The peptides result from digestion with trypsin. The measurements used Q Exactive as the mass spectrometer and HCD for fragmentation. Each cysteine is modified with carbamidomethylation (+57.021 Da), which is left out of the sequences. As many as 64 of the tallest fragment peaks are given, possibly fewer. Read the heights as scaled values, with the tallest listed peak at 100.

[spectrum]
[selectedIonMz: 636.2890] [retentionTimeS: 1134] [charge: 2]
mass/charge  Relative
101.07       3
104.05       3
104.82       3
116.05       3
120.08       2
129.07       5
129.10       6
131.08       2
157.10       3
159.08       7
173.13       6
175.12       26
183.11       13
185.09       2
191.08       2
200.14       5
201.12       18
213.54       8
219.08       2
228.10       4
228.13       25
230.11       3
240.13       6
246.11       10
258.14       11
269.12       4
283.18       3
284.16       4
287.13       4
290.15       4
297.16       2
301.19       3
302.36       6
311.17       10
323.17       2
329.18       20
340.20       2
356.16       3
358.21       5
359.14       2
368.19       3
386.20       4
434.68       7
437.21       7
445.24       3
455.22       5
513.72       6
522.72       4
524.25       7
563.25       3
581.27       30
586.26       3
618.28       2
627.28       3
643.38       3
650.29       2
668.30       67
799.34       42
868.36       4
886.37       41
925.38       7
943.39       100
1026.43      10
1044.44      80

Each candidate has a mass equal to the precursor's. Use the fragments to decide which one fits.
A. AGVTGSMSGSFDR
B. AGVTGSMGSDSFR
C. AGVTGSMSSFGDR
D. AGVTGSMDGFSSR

A - AGVTGSMSGSFDR.

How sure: almost certain, 99%
Peak annotations: 175.12 is y1, 290.15 is y2, 437.21 is y3, 524.25 is y4, 581.27 is y5, 668.30 is y6, 799.34 is y7, 886.37 is y8, 943.39 is y9, 1044.44 is y10, 522.72 is y10²⁺, 129.07 is b2, 228.13 is b3, 329.18 is b4, 386.20 is b5, 563.25 is y5-H2O, 650.29 is y6-H2O, 868.36 is y8-H2O, 434.68 is y8-H2O²⁺, 925.38 is y9-H2O, 1026.43 is y10-H2O, 513.72 is y10-H2O²⁺, 311.17 is b4-H2O, 368.19 is b5-H2O, 455.22 is b6-H2O, 586.26 is b7-H2O, 101.07 is a2, 200.14 is a3, 301.19 is a4, 358.21 is a5, 627.28 is precursor-H2O²⁺, 129.10 is int. GV-CO, 131.08 is int. TG-CO, 157.10 is int. GV, 159.08 is int. TG, 173.13 is int. VT-CO, 183.11 is int. VT-H2O, 191.08 is int. SM-CO, 201.12 is int. VT, 219.08 is int. SM, 228.10 is int. TGS-H2O, 240.13 is int. GVT-H2O, 246.11 is int. TGS, 258.14 is int. GVT, 104.05 is immonium M, 120.08 is immonium F